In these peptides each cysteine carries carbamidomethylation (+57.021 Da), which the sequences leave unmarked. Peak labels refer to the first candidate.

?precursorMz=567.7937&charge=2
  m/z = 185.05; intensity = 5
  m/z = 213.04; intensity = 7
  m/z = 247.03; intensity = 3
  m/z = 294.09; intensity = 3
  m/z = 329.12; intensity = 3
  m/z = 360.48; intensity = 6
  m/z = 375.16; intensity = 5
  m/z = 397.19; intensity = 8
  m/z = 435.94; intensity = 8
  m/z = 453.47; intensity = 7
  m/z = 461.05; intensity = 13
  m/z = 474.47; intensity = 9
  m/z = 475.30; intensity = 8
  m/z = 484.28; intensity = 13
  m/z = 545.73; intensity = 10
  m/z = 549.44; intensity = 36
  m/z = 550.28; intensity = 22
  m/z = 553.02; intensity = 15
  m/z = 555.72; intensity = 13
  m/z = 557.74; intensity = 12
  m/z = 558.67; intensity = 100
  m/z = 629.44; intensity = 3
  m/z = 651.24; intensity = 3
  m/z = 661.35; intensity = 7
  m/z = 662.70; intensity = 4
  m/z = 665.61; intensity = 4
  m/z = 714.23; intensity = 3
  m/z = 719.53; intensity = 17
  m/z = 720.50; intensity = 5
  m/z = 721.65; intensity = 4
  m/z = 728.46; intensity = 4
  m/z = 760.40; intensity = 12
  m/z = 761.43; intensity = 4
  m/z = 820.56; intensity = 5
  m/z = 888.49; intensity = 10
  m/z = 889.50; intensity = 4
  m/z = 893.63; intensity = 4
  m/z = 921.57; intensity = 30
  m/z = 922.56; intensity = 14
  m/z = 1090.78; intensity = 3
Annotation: 661.35 -> y5 | 760.40 -> y6 +V | 888.49 -> y7 +Q | 247.03 -> b2 +VF | 375.16 -> b3 +Q | 474.47 -> b4 +V | 435.94 -> y7-H2O++ | 820.56 -> b7-NH3 | 558.67 -> p-H2O++ | 761.43 -> y6 13C | 889.50 -> y7 13C
What it could be:
1) VFQVEYAM(ox)K(+4) (30%)

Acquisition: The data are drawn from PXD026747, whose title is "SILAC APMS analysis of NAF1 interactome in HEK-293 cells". The biological material was derived from Homo sapiens. Affinity purification of GFP-tagged H/ACA RNP proteins (NAF1, NHP2, GAR1) from inducible HEK293 cells with SILAC labelling against control cells without the tagged protein. The aim is to map the interactome and the assembly intermediates of box H/ACA RNPs. Experimental condition: strain: Flp-In T-REx 293; material: cells; time: 3 h induction. Digestion protease: trypsin. Note that the instrument was LTQ Orbitrap Elite. Low-resolution MS/MS; allow 0.5 m/z on fragment masses.